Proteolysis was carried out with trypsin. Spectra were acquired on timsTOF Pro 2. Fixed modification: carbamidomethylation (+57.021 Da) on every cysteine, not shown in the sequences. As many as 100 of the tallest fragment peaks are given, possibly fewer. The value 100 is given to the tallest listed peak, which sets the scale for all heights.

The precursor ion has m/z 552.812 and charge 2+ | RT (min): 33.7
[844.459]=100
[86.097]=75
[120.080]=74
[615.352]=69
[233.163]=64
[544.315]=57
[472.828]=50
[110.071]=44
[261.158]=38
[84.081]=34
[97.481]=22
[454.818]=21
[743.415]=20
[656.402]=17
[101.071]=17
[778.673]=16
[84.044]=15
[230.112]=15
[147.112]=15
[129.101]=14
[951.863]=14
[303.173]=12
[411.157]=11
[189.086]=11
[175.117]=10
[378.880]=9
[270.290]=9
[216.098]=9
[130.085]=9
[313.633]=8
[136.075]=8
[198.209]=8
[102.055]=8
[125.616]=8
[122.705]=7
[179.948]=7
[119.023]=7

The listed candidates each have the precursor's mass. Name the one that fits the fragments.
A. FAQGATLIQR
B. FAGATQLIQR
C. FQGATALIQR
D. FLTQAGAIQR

Option: D; peptide: FLTQAGAIQR. b and y ion matches: 2 for A, 2 for B, 2 for C and 7 for D.

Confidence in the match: almost certain
Fragment matches: 844.459: y8; 86.097: Imm-L/I; 120.080: Imm-F; 615.352: y6; 233.163: a2; 544.315: y5; 261.158: b2; 743.415: y7; 101.071: Imm-Q; 84.044: Imm-Q-17; 230.112: int TQ; 303.173: y2; 175.117: y1